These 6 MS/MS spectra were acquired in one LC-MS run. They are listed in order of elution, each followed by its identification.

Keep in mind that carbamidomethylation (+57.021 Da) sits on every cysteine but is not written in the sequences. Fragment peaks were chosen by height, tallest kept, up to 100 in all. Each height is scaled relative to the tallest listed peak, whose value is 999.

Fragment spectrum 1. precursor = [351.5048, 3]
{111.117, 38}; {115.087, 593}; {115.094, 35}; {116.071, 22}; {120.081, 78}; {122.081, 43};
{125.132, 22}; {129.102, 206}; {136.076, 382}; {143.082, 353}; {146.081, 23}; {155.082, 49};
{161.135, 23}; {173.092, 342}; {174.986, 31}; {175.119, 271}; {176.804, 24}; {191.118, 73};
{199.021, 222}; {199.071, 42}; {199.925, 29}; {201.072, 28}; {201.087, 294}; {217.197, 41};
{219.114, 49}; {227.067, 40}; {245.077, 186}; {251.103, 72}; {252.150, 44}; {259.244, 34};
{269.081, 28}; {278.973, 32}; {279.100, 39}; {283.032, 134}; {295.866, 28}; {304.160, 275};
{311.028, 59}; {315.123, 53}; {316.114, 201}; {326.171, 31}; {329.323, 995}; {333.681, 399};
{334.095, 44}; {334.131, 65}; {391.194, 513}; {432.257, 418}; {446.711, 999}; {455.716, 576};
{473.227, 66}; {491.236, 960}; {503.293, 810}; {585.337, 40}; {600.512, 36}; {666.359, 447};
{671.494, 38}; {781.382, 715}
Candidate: AAEDYAKER (confidence 0.99)
Explained peaks: 115.087 -> a_2 | 136.076 -> immonium Y | 143.082 -> b_2 | 173.092 -> internal-AE-CO | 175.119 -> y_1 | 201.087 -> internal-AE | 227.067 -> internal-ED-H2O | 245.077 -> internal-ED | 252.150 -> y_4 2+ | 304.160 -> y_2 | 316.114 -> internal-AED | 333.681 -> y_5 2+ | 391.194 -> y_6 2+ | 432.257 -> y_3 | 446.711 -> y_7-H2O 2+ | 455.716 -> y_7 2+ | 491.236 -> y_8 2+ | 503.293 -> y_4 | 666.359 -> y_5 | 781.382 -> y_6

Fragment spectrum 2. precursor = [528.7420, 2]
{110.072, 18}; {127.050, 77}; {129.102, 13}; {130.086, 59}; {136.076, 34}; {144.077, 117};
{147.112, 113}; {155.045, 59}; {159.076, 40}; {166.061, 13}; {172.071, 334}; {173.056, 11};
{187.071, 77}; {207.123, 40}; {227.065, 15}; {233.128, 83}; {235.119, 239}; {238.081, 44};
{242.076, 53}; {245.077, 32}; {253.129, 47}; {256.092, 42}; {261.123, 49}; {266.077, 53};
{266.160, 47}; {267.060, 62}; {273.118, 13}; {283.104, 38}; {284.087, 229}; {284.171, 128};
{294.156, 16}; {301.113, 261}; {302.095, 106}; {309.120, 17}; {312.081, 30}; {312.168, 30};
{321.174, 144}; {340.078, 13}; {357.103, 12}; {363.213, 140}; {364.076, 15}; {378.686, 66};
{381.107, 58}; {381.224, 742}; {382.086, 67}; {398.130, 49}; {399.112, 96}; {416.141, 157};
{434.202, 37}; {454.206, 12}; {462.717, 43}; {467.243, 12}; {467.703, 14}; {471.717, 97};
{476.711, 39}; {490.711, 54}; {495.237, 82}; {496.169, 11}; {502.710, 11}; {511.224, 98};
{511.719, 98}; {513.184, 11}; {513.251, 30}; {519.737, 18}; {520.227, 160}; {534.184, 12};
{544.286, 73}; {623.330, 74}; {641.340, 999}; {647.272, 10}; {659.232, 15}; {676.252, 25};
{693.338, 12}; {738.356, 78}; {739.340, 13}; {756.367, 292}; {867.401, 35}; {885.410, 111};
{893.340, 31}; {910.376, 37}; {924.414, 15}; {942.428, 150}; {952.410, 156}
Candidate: NGEDPYPHK (confidence 0.99)
Explained peaks: 110.072 -> immonium H | 129.102 -> y_1-H2O | 130.086 -> y_1-NH3 | 136.076 -> immonium Y | 144.077 -> a_2 | 147.112 -> y_1 | 155.045 -> b_2-NH3 | 159.076 -> internal-GE-CO | 172.071 -> b_2 | 187.071 -> internal-GE | 207.123 -> internal-PH-CO | 227.065 -> internal-ED-H2O | 233.128 -> internal-PY-CO | 235.119 -> internal-PH | 245.077 -> internal-ED | 261.123 -> internal-PY | 266.160 -> y_2-H2O | 273.118 -> a_3 | 283.104 -> b_3-H2O | 284.087 -> b_3-NH3 | 284.171 -> y_2 | 301.113 -> b_3 | 321.174 -> y_5 2+ | 363.213 -> y_3-H2O | 378.686 -> y_6 2+ | 381.224 -> y_3 | 398.130 -> b_4-H2O | 399.112 -> b_4-NH3 | 416.141 -> b_4 | 434.202 -> y_7-H2O 2+ | 462.717 -> y_8-H2O 2+ | 471.717 -> y_8 2+ | 495.237 -> internal-PYPH | 496.169 -> b_5-NH3 | 519.737 -> prec-H2O 2+ | 520.227 -> prec-NH3 2+ | 544.286 -> y_4 | 641.340 -> y_5 | 659.232 -> b_6-NH3 | 676.252 -> b_6 | 738.356 -> y_6-H2O | 739.340 -> y_6-NH3 | 756.367 -> y_6 | 867.401 -> y_7-H2O | 885.410 -> y_7 | 893.340 -> b_8-NH3 | 910.376 -> b_8 | 924.414 -> y_8-H2O | 942.428 -> y_8

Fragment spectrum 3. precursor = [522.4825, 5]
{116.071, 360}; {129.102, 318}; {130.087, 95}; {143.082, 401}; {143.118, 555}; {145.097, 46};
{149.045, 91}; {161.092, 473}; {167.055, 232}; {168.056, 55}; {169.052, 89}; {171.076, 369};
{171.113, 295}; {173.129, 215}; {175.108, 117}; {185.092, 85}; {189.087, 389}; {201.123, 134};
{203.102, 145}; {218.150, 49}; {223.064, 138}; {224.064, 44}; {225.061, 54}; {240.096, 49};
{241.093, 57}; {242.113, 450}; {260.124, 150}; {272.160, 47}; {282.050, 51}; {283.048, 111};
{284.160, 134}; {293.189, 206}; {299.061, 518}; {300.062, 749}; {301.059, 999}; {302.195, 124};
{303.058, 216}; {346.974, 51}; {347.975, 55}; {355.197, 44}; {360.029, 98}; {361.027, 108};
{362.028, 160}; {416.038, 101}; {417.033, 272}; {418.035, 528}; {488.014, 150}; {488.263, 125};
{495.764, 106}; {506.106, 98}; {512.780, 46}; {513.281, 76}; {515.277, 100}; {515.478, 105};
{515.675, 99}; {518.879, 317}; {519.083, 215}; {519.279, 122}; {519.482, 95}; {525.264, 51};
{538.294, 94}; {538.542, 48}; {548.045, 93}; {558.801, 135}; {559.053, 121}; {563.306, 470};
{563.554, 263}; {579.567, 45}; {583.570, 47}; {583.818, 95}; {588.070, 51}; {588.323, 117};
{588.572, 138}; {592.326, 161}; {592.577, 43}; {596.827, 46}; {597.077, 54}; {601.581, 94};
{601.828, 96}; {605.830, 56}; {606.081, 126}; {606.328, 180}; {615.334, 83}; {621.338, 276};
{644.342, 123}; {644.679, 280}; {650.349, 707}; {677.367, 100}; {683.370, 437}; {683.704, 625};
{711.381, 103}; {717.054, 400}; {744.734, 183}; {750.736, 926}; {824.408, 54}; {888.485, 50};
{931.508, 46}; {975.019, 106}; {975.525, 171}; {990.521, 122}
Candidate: STAVTTVSSGTKEQIKGGTGDEKKAK (confidence 0.90)
Explained peaks: 129.102 -> y_1-H2O | 130.087 -> y_1-NH3 | 161.092 -> a_2 | 171.076 -> b_2-H2O | 189.087 -> b_2 | 201.123 -> y_2-NH3 | 218.150 -> y_2 | 242.113 -> b_3-H2O | 260.124 -> b_3 | 272.160 -> internal-TAV | 293.189 -> y_5-H2O 2+ | 302.195 -> y_5 2+ | 495.764 -> y_10 2+ | 518.879 -> prec-H2O 5+ | 519.083 -> prec-H2O 5+ 13C | 519.279 -> prec-H2O 5+ 13C2 | 519.482 -> prec-H2O 5+ 13C3 | 592.326 -> y_17 3+ | 621.338 -> y_18 3+ | 650.349 -> y_19 3+ | 683.370 -> y_20 3+ | 683.704 -> y_20 3+ 13C | 717.054 -> y_21 3+ | 750.736 -> y_22 3+ | 931.508 -> y_18 2+ | 975.019 -> y_19 2+ | 975.525 -> y_19 2+ 13C | 990.521 -> y_10

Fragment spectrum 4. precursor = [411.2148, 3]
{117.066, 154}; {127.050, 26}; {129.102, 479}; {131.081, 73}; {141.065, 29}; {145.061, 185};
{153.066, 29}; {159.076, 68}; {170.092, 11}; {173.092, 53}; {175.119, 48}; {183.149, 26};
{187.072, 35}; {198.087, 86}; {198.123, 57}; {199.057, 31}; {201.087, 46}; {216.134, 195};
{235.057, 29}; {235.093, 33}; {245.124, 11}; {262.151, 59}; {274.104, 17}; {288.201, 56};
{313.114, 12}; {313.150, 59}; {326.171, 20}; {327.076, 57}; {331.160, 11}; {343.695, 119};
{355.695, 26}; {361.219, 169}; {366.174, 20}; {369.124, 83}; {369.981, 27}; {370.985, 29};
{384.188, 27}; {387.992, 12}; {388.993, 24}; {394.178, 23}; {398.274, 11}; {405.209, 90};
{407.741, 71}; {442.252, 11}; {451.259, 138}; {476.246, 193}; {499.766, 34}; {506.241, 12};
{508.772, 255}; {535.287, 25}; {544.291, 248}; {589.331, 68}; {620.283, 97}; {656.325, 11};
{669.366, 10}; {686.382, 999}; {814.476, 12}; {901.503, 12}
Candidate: GSADSKPIDVSR (confidence 0.99)
Explained peaks: 117.066 -> a_2 | 127.050 -> b_2-H2O | 131.081 -> internal-SA-CO | 141.065 -> internal-SA-H2O | 145.061 -> b_2 | 159.076 -> internal-SA | 175.119 -> y_1 | 187.072 -> internal-AD | 198.087 -> b_3-H2O | 198.123 -> internal-SK-H2O | 216.134 -> internal-SK | 245.124 -> y_2-NH3 | 262.151 -> y_2 | 274.104 -> internal-SAD | 313.114 -> b_4-H2O | 313.150 -> b_7-H2O 2+ | 326.171 -> internal-PID | 331.160 -> internal-DSK | 343.695 -> y_6 2+ | 361.219 -> y_3 | 405.209 -> prec-H2O 3+ | 407.741 -> y_7 2+ | 442.252 -> y_8-H2O 2+ | 451.259 -> y_8 2+ | 476.246 -> y_4 | 499.766 -> y_9-H2O 2+ | 508.772 -> y_9 2+ | 535.287 -> y_10-H2O 2+ | 544.291 -> y_10 2+ | 589.331 -> y_5 | 686.382 -> y_6 | 814.476 -> y_7 | 901.503 -> y_8

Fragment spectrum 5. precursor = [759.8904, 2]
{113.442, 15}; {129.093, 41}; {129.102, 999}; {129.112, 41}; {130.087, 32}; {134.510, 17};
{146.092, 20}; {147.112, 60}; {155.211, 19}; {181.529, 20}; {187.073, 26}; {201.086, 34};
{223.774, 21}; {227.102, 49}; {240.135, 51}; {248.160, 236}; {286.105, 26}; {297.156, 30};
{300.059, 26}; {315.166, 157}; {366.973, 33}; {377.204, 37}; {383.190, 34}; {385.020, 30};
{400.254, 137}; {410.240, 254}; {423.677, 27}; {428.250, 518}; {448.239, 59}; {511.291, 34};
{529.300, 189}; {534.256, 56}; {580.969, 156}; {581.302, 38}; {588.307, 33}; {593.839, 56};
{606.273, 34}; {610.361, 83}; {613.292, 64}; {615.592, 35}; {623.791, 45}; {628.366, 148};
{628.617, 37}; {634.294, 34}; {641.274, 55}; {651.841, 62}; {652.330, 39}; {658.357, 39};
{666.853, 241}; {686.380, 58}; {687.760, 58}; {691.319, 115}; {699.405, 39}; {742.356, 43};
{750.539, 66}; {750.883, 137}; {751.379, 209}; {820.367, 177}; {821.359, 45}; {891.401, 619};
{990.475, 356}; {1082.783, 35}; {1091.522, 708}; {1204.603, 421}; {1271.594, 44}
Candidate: GEKLTVAENEAETK (confidence 0.90)
Explained peaks: 129.102 -> y_1-H2O | 130.087 -> y_1-NH3 | 147.112 -> y_1 | 187.073 -> b_2 | 201.086 -> internal-AE | 248.160 -> y_2 | 297.156 -> b_3-H2O | 315.166 -> b_3 | 377.204 -> y_3 | 400.254 -> a_4 | 410.240 -> b_4-H2O | 428.250 -> b_4 | 448.239 -> y_4 | 511.291 -> b_5-H2O | 529.300 -> b_5 | 610.361 -> b_6-H2O | 628.366 -> b_6 | 666.853 -> y_12 2+ | 691.319 -> y_6 | 699.405 -> b_7 | 750.883 -> prec-H2O 2+ | 751.379 -> prec-NH3 2+ | 820.367 -> y_7 | 891.401 -> y_8 | 990.475 -> y_9 | 1091.522 -> y_10 | 1204.603 -> y_11

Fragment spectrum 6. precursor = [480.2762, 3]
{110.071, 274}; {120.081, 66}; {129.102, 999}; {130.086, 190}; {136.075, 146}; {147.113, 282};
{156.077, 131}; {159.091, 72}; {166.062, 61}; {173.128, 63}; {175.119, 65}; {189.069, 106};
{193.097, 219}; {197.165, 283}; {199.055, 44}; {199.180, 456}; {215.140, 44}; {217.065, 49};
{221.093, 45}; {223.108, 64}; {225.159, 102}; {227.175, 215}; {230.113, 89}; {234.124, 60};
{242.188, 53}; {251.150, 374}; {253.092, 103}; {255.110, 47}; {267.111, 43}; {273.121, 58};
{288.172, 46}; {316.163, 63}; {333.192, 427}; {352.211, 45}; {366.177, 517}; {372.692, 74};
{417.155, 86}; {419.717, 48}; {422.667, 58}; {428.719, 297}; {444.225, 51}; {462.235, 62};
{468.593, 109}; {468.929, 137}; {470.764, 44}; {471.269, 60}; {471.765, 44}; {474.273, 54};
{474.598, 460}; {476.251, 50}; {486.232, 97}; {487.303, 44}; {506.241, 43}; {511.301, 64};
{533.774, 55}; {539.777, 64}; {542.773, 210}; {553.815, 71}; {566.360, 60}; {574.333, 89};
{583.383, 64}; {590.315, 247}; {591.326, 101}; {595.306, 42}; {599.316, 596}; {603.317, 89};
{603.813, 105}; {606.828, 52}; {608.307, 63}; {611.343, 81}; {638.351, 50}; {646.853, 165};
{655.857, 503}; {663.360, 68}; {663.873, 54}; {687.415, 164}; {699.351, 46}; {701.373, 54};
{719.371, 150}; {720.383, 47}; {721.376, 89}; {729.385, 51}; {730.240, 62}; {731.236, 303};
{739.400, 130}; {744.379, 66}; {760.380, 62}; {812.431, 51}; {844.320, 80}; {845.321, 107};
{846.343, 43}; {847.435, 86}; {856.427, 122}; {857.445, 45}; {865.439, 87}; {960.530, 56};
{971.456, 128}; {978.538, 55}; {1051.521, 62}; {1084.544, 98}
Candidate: KILLDHEKEWK (confidence 0.90)
Explained peaks: 110.071 -> immonium H | 129.102 -> y_1-H2O | 130.086 -> y_1-NH3 | 147.113 -> y_1 | 159.091 -> immonium W | 199.180 -> internal-IL-CO | 223.108 -> y_3-NH3 2+ | 225.159 -> b_2-NH3 | 227.175 -> internal-IL | 242.188 -> b_2 | 253.092 -> internal-DH | 267.111 -> internal-HE | 316.163 -> y_2-NH3 | 333.192 -> y_2 | 352.211 -> b_6-NH3 2+ | 366.177 -> internal-LDH | 419.717 -> y_6-H2O 2+ | 428.719 -> y_6 2+ | 444.225 -> y_3-H2O | 462.235 -> y_3 | 474.273 -> prec-H2O 3+ | 474.598 -> prec-NH3 3+ | 486.232 -> y_7 2+ | 533.774 -> y_8-H2O 2+ | 542.773 -> y_8 2+ | 553.815 -> b_9 2+ | 566.360 -> b_5-NH3 | 583.383 -> b_5 | 590.315 -> y_9-H2O 2+ | 599.316 -> y_9 2+ | 646.853 -> b_10 2+ | 655.857 -> y_10 2+ | 719.371 -> y_5 | 856.427 -> y_6 | 971.456 -> y_7 | 1084.544 -> y_8

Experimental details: Species: Homo sapiens. Fragmentation technique: HCD.